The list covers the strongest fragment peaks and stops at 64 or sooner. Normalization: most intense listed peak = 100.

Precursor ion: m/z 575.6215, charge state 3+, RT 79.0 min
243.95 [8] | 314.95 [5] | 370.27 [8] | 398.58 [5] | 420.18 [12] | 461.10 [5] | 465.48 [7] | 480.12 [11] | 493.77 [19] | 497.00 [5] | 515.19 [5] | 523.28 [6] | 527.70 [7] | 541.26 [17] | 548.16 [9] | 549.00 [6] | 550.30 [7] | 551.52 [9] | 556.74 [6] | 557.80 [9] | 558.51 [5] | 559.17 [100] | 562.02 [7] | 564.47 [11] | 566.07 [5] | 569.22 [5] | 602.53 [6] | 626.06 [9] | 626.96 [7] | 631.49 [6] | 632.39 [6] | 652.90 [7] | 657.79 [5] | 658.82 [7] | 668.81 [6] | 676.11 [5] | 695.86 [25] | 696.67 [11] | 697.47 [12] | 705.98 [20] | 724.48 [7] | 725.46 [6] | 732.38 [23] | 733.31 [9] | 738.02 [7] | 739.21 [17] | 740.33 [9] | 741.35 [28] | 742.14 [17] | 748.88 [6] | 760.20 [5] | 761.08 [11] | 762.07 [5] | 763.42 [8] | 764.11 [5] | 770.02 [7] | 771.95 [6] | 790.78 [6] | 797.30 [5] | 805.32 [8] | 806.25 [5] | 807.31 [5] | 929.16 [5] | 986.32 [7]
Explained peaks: y4 = 420.18, y5 = 548.16, y8 = 929.16, y9 = 986.32, y9(2+) = 493.77, y10(2+) = 550.30, y13(2+) = 705.98, y14(2+) = 741.35, b2 = 243.95, b3 = 314.95, b6 = 626.06, b7 = 739.21, b9(2+) = 480.12, y10-18(2+) = 541.26, y14-18(2+) = 732.38, b7 isotope = 740.33
Suggested sequence: GWAPTLIGYSMQGLCK
Confidence in the match: 99%
Mods: none; Calculated monoisotopic mass: 1723.8426 Da; Precursor mass error: +0.1 ppm; Explained intensity: 32%; Measured neutral mass: 1723.843 Da

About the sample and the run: Proteins were cut into peptides with trypsin. The technique used to fragment the peptides was CID. Low-resolution MS/MS; allow 0.5 m/z on fragment masses.